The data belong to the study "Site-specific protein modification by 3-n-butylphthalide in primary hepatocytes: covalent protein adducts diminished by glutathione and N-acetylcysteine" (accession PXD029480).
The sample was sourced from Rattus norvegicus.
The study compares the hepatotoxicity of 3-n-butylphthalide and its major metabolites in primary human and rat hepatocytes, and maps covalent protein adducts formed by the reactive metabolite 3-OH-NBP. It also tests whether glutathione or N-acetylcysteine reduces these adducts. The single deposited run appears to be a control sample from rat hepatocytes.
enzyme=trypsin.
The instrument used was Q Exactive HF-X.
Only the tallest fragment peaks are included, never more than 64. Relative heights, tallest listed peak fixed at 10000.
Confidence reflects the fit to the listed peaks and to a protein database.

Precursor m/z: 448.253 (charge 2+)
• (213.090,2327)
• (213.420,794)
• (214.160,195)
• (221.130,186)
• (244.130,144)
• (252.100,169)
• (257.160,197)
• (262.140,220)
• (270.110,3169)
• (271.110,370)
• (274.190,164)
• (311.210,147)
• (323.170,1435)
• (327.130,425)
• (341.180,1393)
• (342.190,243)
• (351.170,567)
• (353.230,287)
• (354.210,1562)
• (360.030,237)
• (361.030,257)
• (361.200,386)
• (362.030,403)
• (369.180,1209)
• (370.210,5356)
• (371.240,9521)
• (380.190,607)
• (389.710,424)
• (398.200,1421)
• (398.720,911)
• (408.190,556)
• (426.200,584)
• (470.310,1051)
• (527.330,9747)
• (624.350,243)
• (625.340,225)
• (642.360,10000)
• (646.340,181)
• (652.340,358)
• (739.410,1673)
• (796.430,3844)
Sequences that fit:
1. VGPDGVPVR - almost certain
Molecular formula: C39H66N12O12 | Share of listed intensity explained: 85% | Backbone bonds with an ion: 7 of 8 | Protein match: Glutathione peroxidase 1 (Gpx1, P04041) | Organism: Rattus norvegicus | Measured neutral mass: 894.491 Da | Stretches of unproven order: V8-R9
Matched peaks: 257.160 = y2-NH3, 270.110 = int. GPD, 274.190 = y2, 327.130 = int. GPDG, 341.180 = a4, 351.170 = b4-H2O, 353.230 = y3-H2O, 354.210 = y3-NH3, 361.200 = y7-H2O²⁺, 369.180 = b4, 370.210 = y7²⁺, 371.240 = y3, 389.710 = y8-H2O²⁺, 398.720 = y8²⁺, 408.190 = b5-H2O, 426.200 = b5, 470.310 = y4, 527.330 = y5, 624.350 = y6-H2O, 625.340 = y6-NH3, 642.360 = y6, 739.410 = y7, 796.430 = y8